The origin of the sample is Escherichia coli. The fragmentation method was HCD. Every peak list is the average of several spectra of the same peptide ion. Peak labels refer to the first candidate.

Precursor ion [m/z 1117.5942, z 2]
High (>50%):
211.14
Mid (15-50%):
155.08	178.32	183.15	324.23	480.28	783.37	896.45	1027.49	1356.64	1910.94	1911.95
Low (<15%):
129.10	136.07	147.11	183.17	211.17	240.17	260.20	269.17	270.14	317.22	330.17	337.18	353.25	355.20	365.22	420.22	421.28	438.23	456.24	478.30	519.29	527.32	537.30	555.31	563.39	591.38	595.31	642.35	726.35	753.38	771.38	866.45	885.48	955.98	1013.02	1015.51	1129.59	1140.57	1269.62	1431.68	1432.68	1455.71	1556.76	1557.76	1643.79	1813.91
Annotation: y1 (147.11); y2 (260.20); y3 (317.22); y4 (480.28); y5 (595.31); y6 (726.35); y7 (783.37); y8 (896.45); y9 (1027.49); y10 (1140.57); y11 (1269.62); y12 (1356.64); y13 (1455.71); y14 (1556.76); y15 (1643.79); y17 (1813.91); y18 (1910.94); y18^2 (955.98); b2 (211.14); b3 (324.23); b4 (421.28); b5 (478.30); b6 (591.38); y1-18 (129.10); a2 (183.15); a6 (563.39); internal PG (155.08); internal SEL (330.17); internal PGIS (355.20); internal PGIST (456.24); internal PGISTV (555.31); imm Y (136.07); y14 M+1 (1557.76); y18 M+1 (1911.95)
Plausible peptides:
1) PLIPGISTVSELMLGMDYGLK	99%
Mods: none
Elemental formula: C101H168N22O30S2
Backbone bonds with an ion: 19 of 20
Taxon: Escherichia coli
Residues the ladder does not order: P1-L2